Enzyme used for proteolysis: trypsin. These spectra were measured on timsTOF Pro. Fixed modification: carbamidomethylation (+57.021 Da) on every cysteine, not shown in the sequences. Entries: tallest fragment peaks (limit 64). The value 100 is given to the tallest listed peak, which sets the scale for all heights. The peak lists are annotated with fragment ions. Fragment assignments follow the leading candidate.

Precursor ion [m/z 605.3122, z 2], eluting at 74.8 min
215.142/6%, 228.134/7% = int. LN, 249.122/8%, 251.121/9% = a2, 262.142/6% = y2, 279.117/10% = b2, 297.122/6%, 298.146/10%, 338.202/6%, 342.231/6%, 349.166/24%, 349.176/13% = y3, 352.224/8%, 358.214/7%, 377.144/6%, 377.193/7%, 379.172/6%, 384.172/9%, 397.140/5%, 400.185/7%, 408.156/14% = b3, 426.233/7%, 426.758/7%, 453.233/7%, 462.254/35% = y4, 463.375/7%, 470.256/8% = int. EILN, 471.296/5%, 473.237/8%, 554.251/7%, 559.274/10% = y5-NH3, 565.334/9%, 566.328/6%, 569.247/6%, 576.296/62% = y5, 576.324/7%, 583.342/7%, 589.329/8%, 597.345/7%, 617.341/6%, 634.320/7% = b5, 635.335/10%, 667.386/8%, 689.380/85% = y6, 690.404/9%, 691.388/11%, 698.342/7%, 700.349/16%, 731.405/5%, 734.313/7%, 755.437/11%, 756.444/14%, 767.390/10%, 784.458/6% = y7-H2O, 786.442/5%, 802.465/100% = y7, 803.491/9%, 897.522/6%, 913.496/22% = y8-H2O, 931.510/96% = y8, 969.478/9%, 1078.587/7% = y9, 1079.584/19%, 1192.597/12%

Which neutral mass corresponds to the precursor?
1208.610 Da, obtained as 2 × (m/z − 1.00728).

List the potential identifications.
MFEILNLSDK, 0.99

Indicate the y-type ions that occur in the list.
y2, y3, y4, y5, y6, y7, y8 and y9.

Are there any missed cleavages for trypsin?
None were missed.